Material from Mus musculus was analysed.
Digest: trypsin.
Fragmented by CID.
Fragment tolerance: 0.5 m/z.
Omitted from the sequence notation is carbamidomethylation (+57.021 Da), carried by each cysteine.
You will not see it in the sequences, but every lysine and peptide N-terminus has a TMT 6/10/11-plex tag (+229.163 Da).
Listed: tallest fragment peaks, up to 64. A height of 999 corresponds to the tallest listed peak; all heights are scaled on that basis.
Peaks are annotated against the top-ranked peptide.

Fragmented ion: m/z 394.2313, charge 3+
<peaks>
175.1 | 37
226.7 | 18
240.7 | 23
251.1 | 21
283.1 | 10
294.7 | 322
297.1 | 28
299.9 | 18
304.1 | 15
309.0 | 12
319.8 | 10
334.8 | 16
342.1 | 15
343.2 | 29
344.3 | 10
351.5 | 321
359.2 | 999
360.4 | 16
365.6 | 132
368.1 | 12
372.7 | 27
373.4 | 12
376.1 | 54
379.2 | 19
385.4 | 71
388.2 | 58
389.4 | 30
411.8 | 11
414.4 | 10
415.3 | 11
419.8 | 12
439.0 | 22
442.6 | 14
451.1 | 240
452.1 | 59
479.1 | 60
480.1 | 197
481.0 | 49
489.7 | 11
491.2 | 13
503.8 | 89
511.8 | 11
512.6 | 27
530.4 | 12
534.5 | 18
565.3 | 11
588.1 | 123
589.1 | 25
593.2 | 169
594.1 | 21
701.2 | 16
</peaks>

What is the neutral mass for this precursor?
With 1.00728 as the proton mass, (m/z − 1.00728) × 3 = 1179.672 Da.

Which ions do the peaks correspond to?
y1 +R	175.1
y3 +FE	451.1
y4 +H	588.1
y4 2+	294.7
y5 2+ +L	351.5
b1 +L	343.2
b2 +H	480.1
b2 2+	240.7
b3 +L	593.2
b3 2+	297.1
b4 2+ +H	365.6
b5 2+ +F	439.0
b6 2+ +E	503.8
p-H2O 3+	388.2
b2 13C	481.0
y4 13C	589.1
b3 13C	594.1

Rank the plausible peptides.
LHLHFER
Conf.: very high
Lower-ranked matches: none close

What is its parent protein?
Seizure 6-like protein 2 (Sez6l2, Q4V9Z5), residues 388 to 394.